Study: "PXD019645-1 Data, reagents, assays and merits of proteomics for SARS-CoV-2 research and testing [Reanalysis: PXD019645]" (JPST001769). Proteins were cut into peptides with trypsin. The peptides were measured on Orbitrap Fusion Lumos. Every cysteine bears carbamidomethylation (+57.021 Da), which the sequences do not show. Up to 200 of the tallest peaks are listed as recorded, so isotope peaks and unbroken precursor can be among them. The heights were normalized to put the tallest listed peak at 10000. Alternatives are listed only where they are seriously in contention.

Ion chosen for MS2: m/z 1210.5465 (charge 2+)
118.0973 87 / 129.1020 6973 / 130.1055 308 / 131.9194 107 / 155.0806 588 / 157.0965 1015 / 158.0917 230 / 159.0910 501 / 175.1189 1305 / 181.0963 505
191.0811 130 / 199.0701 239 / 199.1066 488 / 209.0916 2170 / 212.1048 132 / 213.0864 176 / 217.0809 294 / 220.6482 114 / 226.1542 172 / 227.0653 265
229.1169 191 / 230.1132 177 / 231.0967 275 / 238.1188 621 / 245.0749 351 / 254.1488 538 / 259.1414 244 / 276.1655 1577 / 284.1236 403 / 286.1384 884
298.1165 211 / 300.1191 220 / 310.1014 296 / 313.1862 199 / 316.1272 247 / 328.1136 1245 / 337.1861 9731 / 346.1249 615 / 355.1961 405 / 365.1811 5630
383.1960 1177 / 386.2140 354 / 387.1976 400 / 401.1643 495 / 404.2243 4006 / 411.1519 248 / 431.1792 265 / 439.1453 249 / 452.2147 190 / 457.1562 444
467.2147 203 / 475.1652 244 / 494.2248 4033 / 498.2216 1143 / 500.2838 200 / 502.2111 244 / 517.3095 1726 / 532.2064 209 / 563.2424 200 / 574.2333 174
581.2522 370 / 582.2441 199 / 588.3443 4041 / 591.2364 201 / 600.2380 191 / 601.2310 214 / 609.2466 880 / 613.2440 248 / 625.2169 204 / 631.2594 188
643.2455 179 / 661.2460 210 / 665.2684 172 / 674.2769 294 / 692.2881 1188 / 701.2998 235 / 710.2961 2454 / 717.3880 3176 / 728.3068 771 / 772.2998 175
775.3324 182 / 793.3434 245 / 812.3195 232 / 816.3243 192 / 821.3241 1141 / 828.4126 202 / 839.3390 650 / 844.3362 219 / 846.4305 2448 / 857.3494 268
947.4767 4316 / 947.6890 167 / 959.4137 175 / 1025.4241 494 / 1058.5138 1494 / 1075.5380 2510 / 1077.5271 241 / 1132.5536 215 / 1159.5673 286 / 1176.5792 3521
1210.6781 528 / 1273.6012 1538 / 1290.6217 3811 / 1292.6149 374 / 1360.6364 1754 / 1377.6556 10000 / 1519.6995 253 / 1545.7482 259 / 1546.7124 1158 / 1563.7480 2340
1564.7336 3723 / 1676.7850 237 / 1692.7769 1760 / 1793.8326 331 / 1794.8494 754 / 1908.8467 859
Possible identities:
  EPGVEDTEWSNTQTEEAIQTR | 0.99
Elemental formula: C100H154N28O42
Intensity explained: 77%
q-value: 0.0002
Neutral mass: 2419.078 Da
Fragment annotation:
mz,ion
1377.66,y(12)
129.10,internal GV-CO
365.18,b(4)-H2O
947.48,y(8)
588.34,y(5)
494.22,b(5)-H2O
404.22,y(3)
1290.62,y(11)
1176.58,y(10)
717.39,y(6)
1075.54,y(9)
710.30,b(7)-H2O
846.43,y(7)
1563.75,y(13)
209.09,b(2)-H2O
1692.78,y(14)
1360.64,y(12)-NH3
517.31,y(4)
276.17,y(2)
1273.60,y(11)-NH3
1058.51,y(9)-NH3
175.12,y(1)
328.11,internal EDT-H2O
383.20,b(4)
1546.71,y(13)-NH3
498.22,internal PGVED
157.10,internal GV
286.14,internal GVE
609.25,b(6)-H2O
1908.85,y(16)
728.31,b(7)
839.34,b(8)-H2O
346.12,internal EDT
155.08,internal PG
254.15,internal PGV
159.09,immonium W
401.16,internal GVED
1025.42,b(9)-H2O
199.11,a(2)
355.20,a(4)
284.12,b(3)
387.20,y(3)-NH3
386.21,y(3)-H2O
245.07,internal ED
1793.83,y(15)
130.11,internal GV-CO iso1
217.08,internal DT
1159.57,y(10)-NH3
231.10,internal TE
857.35,b(8)
227.07,internal ED-H2O
431.18,internal TEEA
316.13,internal EW
259.14,y(2)-NH3
475.17,internal EDTE
199.07,internal DT-H2O
158.09,y(1)-NH3
298.12,internal EW-H2O
532.21,internal DTEW
828.41,y(7)-H2O
500.28,y(4)-NH3
313.19,internal AIQ
229.12,internal VE
230.11,internal TQ
213.09,internal TE-H2O